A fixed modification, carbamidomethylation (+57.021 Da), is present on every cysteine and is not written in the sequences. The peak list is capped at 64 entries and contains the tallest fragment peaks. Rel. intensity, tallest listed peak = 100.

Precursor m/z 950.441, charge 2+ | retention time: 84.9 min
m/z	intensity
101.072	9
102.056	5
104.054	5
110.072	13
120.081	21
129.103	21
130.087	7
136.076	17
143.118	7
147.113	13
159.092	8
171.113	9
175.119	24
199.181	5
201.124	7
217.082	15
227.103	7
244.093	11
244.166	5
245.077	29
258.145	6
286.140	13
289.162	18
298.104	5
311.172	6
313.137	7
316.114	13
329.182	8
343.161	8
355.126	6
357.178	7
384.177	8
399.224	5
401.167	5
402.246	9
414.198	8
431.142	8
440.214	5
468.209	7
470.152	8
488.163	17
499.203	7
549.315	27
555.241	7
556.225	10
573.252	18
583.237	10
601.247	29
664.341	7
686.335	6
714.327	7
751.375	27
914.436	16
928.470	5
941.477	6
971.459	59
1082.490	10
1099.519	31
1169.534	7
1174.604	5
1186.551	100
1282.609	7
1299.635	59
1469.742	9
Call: DEADGLLSQGYSDFINR [confident, 99%]
Formula: C81H122N22O31; Theoretical neutral mass: 1898.8646 Da; Organism: Homo sapiens; Measured neutral mass: 1898.867 Da; Order taken from the database: D1-E2
Assigned peaks: y10 (1186.551); y8 (971.459); y11 (1299.635); y9 (1099.519); b2 (245.077); b6 (601.247); y4 (549.315); y6 (751.375); y1 (175.119); imm. F (120.081); a6 (573.252); y2 (289.162); b5 (488.163); imm. Y (136.076); y7 (914.436); a2 (217.082); b3 (316.114); internal DGL (286.140); internal ADG (244.093); b6-H2O (583.237); y9-NH3 (1082.490); internal GL (171.113); y13 (1469.742); imm. Q (101.072); y3 (402.246); b5-H2O (470.152); internal LSQ (329.182); b4 (431.142); y10-NH3 (1169.534); internal ADGL (357.178); internal LS (201.124); y11-NH3 (1282.609); y5 (664.341); internal GL-CO (143.118); b7 (714.327); internal LSQ-H2O (311.172); a7 (686.335); imm. E (102.056); b3-H2O (298.104); internal DGLL (399.224)

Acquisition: The sample originates from Homo sapiens. Conditions of this sample: material: bladder tissue; method: LC-MS/MS, Q Exactive HF. The experiment used HCD for fragmentation.